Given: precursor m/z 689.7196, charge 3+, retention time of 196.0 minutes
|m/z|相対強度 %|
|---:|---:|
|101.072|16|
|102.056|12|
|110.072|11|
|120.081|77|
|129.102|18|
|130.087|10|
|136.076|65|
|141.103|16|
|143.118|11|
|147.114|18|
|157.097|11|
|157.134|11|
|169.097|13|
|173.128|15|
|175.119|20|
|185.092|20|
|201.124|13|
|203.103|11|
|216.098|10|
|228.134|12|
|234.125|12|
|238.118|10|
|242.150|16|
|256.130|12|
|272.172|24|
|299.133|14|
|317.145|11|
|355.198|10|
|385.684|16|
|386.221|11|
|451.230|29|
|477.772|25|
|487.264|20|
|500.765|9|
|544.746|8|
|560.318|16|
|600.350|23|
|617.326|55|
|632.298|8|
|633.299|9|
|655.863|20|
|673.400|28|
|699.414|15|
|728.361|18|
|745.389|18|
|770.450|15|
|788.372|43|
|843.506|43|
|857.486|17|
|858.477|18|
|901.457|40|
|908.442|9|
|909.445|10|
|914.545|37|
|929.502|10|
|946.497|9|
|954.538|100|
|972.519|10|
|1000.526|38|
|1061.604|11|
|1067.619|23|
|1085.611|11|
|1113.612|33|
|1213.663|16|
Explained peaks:
175.119	y1
238.118	PSA-H2O internal
256.130	PSA internal
355.198	PSAV internal
385.684	b7-H2O^2+
386.221	y3
451.230	b8^2+
477.772	y9^2+
487.264	y4
500.765	b9^2+
600.350	y5
699.414	y6
770.450	y7
788.372	b7
857.486	y8
901.457	b8
954.538	y9
1000.526	b9
1067.619	y10
1085.611	a10
1113.612	b10
Best hit: RTSPMTNLVLPSAVLTPNR
Chance of being right: 0.99
Lower-ranked matches: none
Precursor error: +3.1 ppm
From protein: WD repeat, SAM and U-box domain-containing protein 1 (WDSUB1, Q8N9V3)
Order not shown by the fragments: R1-N7, P17-N18

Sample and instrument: The sample analysed here came from Homo sapiens. Conditions of this sample: material: cell line; strain: TOV112D. The enzyme used for digestion was trypsin. Precursor fragmentation: HCD.